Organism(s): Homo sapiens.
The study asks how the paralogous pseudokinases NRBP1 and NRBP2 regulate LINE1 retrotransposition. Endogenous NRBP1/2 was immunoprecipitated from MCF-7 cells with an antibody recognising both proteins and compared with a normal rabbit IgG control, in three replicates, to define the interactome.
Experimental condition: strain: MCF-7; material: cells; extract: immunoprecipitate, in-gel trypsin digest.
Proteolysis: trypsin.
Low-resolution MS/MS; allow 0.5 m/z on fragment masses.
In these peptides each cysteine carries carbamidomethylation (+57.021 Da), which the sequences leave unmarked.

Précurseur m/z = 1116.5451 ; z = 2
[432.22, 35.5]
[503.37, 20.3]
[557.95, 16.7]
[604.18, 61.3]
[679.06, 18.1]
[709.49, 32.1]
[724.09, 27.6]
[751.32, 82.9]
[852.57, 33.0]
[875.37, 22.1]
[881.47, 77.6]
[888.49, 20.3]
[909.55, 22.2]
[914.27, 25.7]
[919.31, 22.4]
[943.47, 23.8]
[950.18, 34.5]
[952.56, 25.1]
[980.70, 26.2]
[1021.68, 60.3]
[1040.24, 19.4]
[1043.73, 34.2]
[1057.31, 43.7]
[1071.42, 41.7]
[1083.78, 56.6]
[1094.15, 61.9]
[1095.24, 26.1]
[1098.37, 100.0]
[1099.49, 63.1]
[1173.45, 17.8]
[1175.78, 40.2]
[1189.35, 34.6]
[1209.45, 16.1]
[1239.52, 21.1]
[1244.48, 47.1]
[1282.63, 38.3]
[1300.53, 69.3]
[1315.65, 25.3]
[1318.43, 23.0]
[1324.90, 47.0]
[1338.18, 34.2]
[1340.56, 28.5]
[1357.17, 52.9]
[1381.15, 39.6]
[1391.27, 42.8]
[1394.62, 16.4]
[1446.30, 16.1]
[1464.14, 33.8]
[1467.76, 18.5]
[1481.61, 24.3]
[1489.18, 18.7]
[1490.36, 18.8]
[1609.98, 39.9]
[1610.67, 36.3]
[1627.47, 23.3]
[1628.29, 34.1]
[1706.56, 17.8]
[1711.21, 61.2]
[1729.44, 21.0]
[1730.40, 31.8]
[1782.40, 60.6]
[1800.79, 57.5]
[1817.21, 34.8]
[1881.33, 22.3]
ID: TVTIW[Dioxidation]EIINSEYFTAEQR
Posterior probability: 0.85
Lower-ranked matches: -
Chemical formula: C100H150N24O34; Calculated mass: 2231.0746 Da; Cleavages seen: 8 of 17; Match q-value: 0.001; Observed mass: 2231.076 Da
Explained peaks:
[432.22, 35.5] "y3"
[503.37, 20.3] "y4"
[557.95, 16.7] "unassigned"
[604.18, 61.3] "y5"
[679.06, 18.1] "unassigned"
[709.49, 32.1] "unassigned"
[724.09, 27.6] "unassigned"
[751.32, 82.9] "y6"
[852.57, 33.0] "unassigned"
[875.37, 22.1] "b7"
[881.47, 77.6] "unassigned"
[888.49, 20.3] "unassigned"
[909.55, 22.2] "y14(2+)"
[914.27, 25.7] "y7"
[919.31, 22.4] "unassigned"
[943.47, 23.8] "unassigned"
[950.18, 34.5] "unassigned"
[952.56, 25.1] "unassigned"
[980.70, 26.2] "unassigned"
[1021.68, 60.3] "unassigned"
[1040.24, 19.4] "unassigned"
[1043.73, 34.2] "unassigned"
[1057.31, 43.7] "unassigned"
[1071.42, 41.7] "unassigned"
[1083.78, 56.6] "unassigned"
[1094.15, 61.9] "unassigned"
[1095.24, 26.1] "unassigned"
[1098.37, 100.0] "unassigned"
[1099.49, 63.1] "unassigned"
[1173.45, 17.8] "unassigned"
[1175.78, 40.2] "unassigned"
[1189.35, 34.6] "unassigned"
[1209.45, 16.1] "unassigned"
[1239.52, 21.1] "unassigned"
[1244.48, 47.1] "y10"
[1282.63, 38.3] "unassigned"
[1300.53, 69.3] "b11-H2O"
[1315.65, 25.3] "unassigned"
[1318.43, 23.0] "unassigned"
[1324.90, 47.0] "unassigned"
[1338.18, 34.2] "unassigned"
[1340.56, 28.5] "y11-NH3"
[1357.17, 52.9] "unassigned"
[1381.15, 39.6] "unassigned"
[1391.27, 42.8] "unassigned"
[1394.62, 16.4] "unassigned"
[1446.30, 16.1] "unassigned"
[1464.14, 33.8] "unassigned"
[1467.76, 18.5] "unassigned"
[1481.61, 24.3] "b12"
[1489.18, 18.7] "unassigned"
[1490.36, 18.8] "unassigned"
[1609.98, 39.9] "unassigned"
[1610.67, 36.3] "b13-H2O"
[1627.47, 23.3] "unassigned"
[1628.29, 34.1] "unassigned"
[1706.56, 17.8] "unassigned"
[1711.21, 61.2] "unassigned"
[1729.44, 21.0] "unassigned"
[1730.40, 31.8] "unassigned"
[1782.40, 60.6] "unassigned"
[1800.79, 57.5] "b15"
[1817.21, 34.8] "unassigned"
[1881.33, 22.3] "unassigned"